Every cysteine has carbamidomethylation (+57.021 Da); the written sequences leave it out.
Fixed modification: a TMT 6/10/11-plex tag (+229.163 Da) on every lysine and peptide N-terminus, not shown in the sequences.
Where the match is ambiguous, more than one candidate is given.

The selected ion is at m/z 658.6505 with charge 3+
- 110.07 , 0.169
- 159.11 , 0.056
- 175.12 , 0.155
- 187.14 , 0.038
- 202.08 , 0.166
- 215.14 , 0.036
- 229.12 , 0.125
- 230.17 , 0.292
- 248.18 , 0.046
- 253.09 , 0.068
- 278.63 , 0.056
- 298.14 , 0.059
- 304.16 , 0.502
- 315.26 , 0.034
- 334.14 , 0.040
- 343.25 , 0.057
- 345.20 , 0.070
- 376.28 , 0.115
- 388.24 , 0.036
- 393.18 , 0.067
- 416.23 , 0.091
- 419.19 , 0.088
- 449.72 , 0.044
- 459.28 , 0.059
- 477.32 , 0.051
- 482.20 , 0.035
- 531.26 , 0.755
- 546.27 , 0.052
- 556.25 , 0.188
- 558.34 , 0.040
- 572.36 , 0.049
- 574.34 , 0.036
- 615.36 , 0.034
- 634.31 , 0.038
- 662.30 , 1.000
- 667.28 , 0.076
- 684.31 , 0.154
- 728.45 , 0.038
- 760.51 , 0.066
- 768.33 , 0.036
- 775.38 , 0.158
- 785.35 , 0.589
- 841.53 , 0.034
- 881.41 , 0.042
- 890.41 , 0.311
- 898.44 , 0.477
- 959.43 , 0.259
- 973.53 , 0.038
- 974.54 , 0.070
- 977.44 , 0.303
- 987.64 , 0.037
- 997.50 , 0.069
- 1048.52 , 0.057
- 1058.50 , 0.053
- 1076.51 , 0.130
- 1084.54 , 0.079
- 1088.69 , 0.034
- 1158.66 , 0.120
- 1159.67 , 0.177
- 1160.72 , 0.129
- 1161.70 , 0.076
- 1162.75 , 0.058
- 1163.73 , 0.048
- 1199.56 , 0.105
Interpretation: DAN(deam)MIDSVITQHDER
Probability correct: 0.99
Also possible: none in contention
Formula: C78[13C]4H133N22[15N]O31S | Theoretical neutral mass: 1972.9363 Da | Protein match: Polyribonucleotide nucleotidyltransferase (pnp, A0A411DQJ8) | Residues: 369-383 | Neutral mass: 1972.930 Da
Peak labels:
- 110.07 , 0.169 immonium H
- 159.11 , 0.056 ?
- 175.12 , 0.155 y1
- 187.14 , 0.038 int(IT-CO)
- 202.08 , 0.166 ?
- 215.14 , 0.036 int(IT)
- 229.12 , 0.125 int(ID)
- 230.17 , 0.292 tag ion
- 248.18 , 0.046 ?
- 253.09 , 0.068 int(HD)
- 278.63 , 0.056 y4++
- 298.14 , 0.059 ?
- 304.16 , 0.502 y2
- 315.26 , 0.034 ?
- 334.14 , 0.040 y5-NH3++
- 343.25 , 0.057 ?
- 345.20 , 0.070 b1
- 376.28 , 0.115 ?
- 388.24 , 0.036 a2
- 393.18 , 0.067 y6++
- 416.23 , 0.091 b2
- 419.19 , 0.088 y3
- 449.72 , 0.044 y7++
- 459.28 , 0.059 ?
- 477.32 , 0.051 ?
- 482.20 , 0.035 int(TQHD)
- 531.26 , 0.755 b3
- 546.27 , 0.052 ?
- 556.25 , 0.188 y4
- 558.34 , 0.040 ?
- 572.36 , 0.049 ?
- 574.34 , 0.036 ?
- 615.36 , 0.034 ?
- 634.31 , 0.038 a4
- 662.30 , 1.000 b4
- 667.28 , 0.076 y5-NH3
- 684.31 , 0.154 y5
- 728.45 , 0.038 ?
- 760.51 , 0.066 ?
- 768.33 , 0.036 y6-NH3
- 775.38 , 0.158 b5
- 785.35 , 0.589 y6
- 841.53 , 0.034 ?
- 881.41 , 0.042 y7-NH3
- 890.41 , 0.311 b6
- 898.44 , 0.477 y7
- 959.43 , 0.259 b7-H2O
- 973.53 , 0.038 ?
- 974.54 , 0.070 ?
- 977.44 , 0.303 b7
- 987.64 , 0.037 ?
- 997.50 , 0.069 y8
- 1048.52 , 0.057 a8
- 1058.50 , 0.053 b8-H2O
- 1076.51 , 0.130 b8
- 1084.54 , 0.079 y9
- 1088.69 , 0.034 ?
- 1158.66 , 0.120 ?
- 1159.67 , 0.177 ?
- 1160.72 , 0.129 ?
- 1161.70 , 0.076 ?
- 1162.75 , 0.058 ?
- 1163.73 , 0.048 ?
- 1199.56 , 0.105 y10

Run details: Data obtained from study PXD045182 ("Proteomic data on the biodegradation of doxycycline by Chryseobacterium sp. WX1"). The sample was sourced from Chryseobacterium sp. P567. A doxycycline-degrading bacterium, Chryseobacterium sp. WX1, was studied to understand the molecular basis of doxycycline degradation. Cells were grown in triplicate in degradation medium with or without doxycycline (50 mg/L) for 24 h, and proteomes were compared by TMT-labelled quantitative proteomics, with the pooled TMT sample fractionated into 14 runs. The sample: strain: WX1; material: cells; time: 24 h; medium: doxycycline degradation medium. The peptides come from proteins digested with trypsin. The instrument was Orbitrap Exploris 480, and the fragmentation method was HCD.